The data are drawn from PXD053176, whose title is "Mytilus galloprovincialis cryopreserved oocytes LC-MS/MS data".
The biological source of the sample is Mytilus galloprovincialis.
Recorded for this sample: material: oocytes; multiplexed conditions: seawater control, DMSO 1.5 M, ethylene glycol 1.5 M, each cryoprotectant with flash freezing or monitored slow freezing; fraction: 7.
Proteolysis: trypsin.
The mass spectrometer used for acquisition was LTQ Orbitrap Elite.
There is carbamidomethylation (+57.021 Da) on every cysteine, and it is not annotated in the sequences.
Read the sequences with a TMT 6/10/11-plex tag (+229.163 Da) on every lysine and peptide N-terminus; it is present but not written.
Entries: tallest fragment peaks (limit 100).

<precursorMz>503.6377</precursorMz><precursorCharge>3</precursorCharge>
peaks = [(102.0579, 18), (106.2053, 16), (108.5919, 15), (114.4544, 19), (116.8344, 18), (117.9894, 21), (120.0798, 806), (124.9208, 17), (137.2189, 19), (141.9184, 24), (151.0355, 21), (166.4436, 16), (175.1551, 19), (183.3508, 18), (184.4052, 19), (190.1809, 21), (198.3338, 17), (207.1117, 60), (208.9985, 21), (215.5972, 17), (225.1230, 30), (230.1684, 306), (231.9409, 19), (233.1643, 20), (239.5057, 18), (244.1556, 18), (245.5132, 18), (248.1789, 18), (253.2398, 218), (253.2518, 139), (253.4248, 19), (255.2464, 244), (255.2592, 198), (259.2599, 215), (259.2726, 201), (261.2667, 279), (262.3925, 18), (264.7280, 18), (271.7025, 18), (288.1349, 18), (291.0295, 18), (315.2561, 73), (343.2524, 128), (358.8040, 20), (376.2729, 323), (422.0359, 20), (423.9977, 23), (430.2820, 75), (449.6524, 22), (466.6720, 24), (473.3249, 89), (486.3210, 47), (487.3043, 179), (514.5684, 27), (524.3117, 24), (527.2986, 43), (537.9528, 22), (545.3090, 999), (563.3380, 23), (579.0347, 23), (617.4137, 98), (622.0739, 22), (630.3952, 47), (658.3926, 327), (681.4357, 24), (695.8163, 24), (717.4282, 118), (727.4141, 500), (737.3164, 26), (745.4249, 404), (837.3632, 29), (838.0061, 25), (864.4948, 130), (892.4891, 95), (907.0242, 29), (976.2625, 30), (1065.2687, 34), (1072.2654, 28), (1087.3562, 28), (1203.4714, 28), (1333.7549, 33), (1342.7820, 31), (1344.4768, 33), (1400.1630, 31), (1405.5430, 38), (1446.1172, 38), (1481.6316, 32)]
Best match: LSDISFIQK (confidence 99%)
Calculated monoisotopic mass: 1507.9016 Da; Explained intensity: 61%; Source protein: Leucine-rich PPR motif-containing protein, mitochondrial (MGAL_10B060224, A0A8B6CJW3); Protein positions: 738-746; Organism: Mytilus galloprovincialis; Neutral mass: 1507.891 Da; Residues whose order the peaks leave open: I7-Q8
Labelled peaks: y1+ at 376.27; y3+ at 617.41; b1+ at 343.25; b2+ at 430.28; b3+ at 545.31; b4+ at 658.39; b5+ at 745.42; b6+ at 892.49; y2-H2O+ at 486.32; y2-NH3+ at 487.30; y2-NH3++ at 244.16; b3-H2O+ at 527.30; b5-H2O+ at 727.41; a1+ at 315.26; a4+ at 630.40; a5+ at 717.43; a6+ at 864.49; immonium F at 120.08; cleaved tag at 230.17